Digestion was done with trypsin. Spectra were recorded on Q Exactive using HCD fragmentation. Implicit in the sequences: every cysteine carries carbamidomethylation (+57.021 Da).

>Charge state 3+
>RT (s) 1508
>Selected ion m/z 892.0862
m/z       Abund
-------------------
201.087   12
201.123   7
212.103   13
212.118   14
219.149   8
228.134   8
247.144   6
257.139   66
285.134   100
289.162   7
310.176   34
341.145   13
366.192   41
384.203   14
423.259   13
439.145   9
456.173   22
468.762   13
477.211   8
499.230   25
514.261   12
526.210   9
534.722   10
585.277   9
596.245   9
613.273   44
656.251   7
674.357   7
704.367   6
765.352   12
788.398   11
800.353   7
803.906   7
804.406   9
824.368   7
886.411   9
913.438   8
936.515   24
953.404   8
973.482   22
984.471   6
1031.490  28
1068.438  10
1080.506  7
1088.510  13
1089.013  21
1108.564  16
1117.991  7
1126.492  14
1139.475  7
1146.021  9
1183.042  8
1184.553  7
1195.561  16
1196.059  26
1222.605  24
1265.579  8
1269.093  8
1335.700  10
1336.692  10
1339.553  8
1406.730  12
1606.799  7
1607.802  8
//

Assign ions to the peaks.
b(2) (285.134), a(2) (257.139), b(5) (613.273), b(3)-H2O (366.192), y(2) (310.176), y(18)^2+ (1031.490), y(21)^2+ M+1 (1196.059), b(4) (499.230), y(7) (936.515), y(10) (1222.605), internal PNED (456.173), y(19)^2+ M+1 (1089.013), y(21)^2+ (1195.561), y(9) (1108.564), b(3) (384.203), b(20)^2+ (1126.492), y(7)^2+ (468.762), y(3) (423.259), internal NP (212.103), y(19)^2+ (1088.510), internal PNE (341.145), internal N[+0.9840]LRE (514.261), internal AE (201.087), y(12) (1406.730), y(11) M+1 (1336.692), y(11) (1335.700), b(9) (1068.438), b(9)^2+ (534.722), y(20)^2+ (1146.021), b(5)-NH3 (596.245), a(5) (585.277), b(9)-NH3^2+ (526.210), y(14)^2+ M+1 (804.406), prec-NH3^3+ (886.411), b(8)^2+ (477.211), b(8) (953.404), internal FV-CO (219.149), b(21)^2+ (1183.042), y(14) M+1 (1607.802), internal LN (228.134), b(12) (1339.553), y(22)^2+ (1269.093), internal PNEDAE (656.251), y(14) (1606.799), y(14)^2+ (803.906), b(7) (824.368), b(20)-NH3^2+ (1117.991), b(10) (1139.475), internal FV (247.144)

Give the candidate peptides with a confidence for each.
HFVDNPNEDAEALNGN[+0.9840]LREDIYK
Reliability: 99%

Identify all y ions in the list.
y2, y3, y7, y9, y10, y11, y12, y14, y18, y19, y20, y21 and y22.

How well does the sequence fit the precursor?
Since the calculated m/z is 892.0842, the error works out to +2.3 ppm.